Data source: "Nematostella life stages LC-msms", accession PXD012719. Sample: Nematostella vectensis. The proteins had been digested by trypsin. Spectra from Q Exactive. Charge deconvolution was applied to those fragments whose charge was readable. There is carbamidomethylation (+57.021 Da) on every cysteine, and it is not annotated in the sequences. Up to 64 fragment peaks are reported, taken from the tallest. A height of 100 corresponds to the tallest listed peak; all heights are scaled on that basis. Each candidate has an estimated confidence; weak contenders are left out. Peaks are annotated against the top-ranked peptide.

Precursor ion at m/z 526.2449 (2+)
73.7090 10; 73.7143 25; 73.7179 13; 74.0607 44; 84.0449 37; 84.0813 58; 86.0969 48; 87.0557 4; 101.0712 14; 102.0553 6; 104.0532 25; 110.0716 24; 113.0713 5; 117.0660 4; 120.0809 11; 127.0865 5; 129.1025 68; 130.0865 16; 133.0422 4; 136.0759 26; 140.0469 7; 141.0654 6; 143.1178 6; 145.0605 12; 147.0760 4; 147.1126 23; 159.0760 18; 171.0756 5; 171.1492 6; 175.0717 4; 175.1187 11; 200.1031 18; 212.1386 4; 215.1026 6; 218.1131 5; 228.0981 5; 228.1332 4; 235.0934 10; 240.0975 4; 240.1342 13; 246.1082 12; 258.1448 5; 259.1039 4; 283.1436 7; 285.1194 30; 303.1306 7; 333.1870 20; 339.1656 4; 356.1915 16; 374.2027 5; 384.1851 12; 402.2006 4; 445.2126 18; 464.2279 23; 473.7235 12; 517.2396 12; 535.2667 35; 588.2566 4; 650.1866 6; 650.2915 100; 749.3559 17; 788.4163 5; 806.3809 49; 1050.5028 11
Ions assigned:
y_1 +R	175.1187
y_3 +GT	333.1870
y_4 +M	464.2279
y_5 +A	535.2667
y_6 +D	650.2915
y_7 +V	749.3559
y_8 +G	806.3809
b_2 +SG	145.0605
b_3 +T	246.1082
b_4 +G	303.1306
b_5 +V	402.2006
b_7 +DA	588.2566
y_9-H2O 2+	445.2126
y_10-H2O 2+	473.7235
b_3-H2O	228.0981
b_4-H2O	285.1194
b_5-H2O	384.1851
a_2	117.0660
a_3	218.1131
a_5	374.2027
precursor-H2O 2+	517.2396
internal GT-H2O	141.0654
internal GT	159.0760
internal VD	215.1026
internal TGV-H2O	240.1342
internal TGV	258.1448
imm T	74.0607
imm M	104.0532
What it could be:
#1 SGTGVDAMGTR, 0.99
Precursor mass error: -1.1 ppm | Share of listed intensity explained: 50% | Protein match: Zinc finger ZPR1-type domain-containing protein (NEMVEDRAFT_v1g186301, A7S6J5) | Location: 283-293 | Protein's organism: Nematostella vectensis